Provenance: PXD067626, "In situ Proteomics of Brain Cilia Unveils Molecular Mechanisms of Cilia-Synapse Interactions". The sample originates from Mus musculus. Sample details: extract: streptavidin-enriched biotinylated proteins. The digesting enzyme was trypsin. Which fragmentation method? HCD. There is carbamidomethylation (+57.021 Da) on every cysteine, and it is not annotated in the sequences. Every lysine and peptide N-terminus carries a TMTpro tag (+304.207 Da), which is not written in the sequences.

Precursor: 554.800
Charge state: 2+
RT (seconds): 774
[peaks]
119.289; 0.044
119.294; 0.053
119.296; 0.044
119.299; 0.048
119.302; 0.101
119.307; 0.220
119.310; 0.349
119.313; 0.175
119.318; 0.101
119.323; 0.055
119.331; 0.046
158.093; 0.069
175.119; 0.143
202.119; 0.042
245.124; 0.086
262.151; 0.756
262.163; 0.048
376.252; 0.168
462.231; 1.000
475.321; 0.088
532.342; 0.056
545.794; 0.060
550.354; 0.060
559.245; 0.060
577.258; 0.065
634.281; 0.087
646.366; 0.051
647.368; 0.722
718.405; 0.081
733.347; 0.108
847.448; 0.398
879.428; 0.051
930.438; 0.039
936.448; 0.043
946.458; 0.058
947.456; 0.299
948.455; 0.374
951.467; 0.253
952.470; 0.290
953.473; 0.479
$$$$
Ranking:
- GLGDAESR 70%
- something unlisted 30%
Neutral mass: 1107.585 Da
Fragment assignments:
m/z 158.093: y1-17
m/z 175.119: y1
m/z 245.124: y2-17
m/z 262.151: y2
m/z 462.231: y4
m/z 475.321: b2
m/z 532.342: b3
m/z 545.794: precursor-18^2
m/z 559.245: y5-18
m/z 577.258: y5
m/z 634.281: y6
m/z 647.368: b4
m/z 718.405: b5
m/z 847.448: b6